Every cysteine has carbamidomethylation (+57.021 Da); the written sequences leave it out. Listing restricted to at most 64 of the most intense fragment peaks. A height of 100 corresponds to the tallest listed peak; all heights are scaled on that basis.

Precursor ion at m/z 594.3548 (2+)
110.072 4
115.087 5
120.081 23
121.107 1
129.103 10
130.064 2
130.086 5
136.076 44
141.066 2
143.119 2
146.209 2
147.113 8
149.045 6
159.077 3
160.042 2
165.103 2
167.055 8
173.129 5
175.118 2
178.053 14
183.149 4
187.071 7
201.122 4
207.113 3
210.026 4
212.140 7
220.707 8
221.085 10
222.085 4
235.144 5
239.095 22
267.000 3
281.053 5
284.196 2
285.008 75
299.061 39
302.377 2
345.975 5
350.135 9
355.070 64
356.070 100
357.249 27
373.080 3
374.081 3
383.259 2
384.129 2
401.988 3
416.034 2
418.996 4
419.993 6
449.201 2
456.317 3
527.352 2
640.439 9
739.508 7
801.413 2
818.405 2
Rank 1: ADYVVLAVPLK
Match probability: 0.99
Next best: none found
Modifications: none
Chemical formula: C57H94N12O15
Theoretical neutral mass: 1186.6962 Da
Precursor mass error: -0.9 ppm
Backbone bonds with an ion: 8 of 10
Residues the ladder does not order: A1-D2, P9-L10
Fragment annotation: imm. Y 136.076; y3 357.249; y1-H2O 129.103; b3 350.135; y6 640.439; y1 147.113; y7 739.508; b2 187.071; y1-NH3 130.086; y4 456.317; a2 159.077; b4 449.201; int(VLA) 284.196; y5 527.352

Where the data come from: Digestion was done with trypsin. The instrument in this experiment was Orbitrap Fusion. Fragment m/z values are singly charged equivalents where a charge could be assigned, and as recorded otherwise.